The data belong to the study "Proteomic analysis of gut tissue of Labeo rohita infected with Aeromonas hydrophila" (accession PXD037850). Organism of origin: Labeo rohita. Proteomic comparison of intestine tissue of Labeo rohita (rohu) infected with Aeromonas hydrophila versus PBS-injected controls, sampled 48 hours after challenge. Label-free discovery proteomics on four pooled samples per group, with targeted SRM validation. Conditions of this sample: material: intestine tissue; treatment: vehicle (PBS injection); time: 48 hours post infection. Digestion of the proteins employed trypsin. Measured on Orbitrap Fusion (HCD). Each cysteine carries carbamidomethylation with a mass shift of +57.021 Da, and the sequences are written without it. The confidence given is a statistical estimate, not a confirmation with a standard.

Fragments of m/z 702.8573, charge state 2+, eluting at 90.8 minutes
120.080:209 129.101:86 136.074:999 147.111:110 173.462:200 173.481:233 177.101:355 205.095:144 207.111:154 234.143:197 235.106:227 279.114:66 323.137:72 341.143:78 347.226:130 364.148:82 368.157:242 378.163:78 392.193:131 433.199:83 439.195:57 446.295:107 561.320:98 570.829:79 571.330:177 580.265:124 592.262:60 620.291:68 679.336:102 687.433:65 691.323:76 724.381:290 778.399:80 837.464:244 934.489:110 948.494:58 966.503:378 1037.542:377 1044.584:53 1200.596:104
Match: GFYAELYDVISK [very high, 99%]
Modifications: none
Theoretical neutral mass: 1403.6973 Da
Residues the ladder does not order: G1-F2
Marked peaks:
m/z 120.080: imm F
m/z 129.101: y1-H2O
m/z 136.074: imm Y
m/z 147.111: y1
m/z 177.101: a2
m/z 205.095: b2
m/z 207.111: int YA-CO
m/z 234.143: y2
m/z 235.106: int YA
m/z 347.226: y3
m/z 364.148: int YAE
m/z 368.157: b3
m/z 378.163: int YDV
m/z 439.195: b4
m/z 446.295: y4
m/z 561.320: y5
m/z 724.381: y6
m/z 837.464: y7
m/z 948.494: y8-H2O
m/z 966.503: y8
m/z 1037.542: y9
m/z 1200.596: y10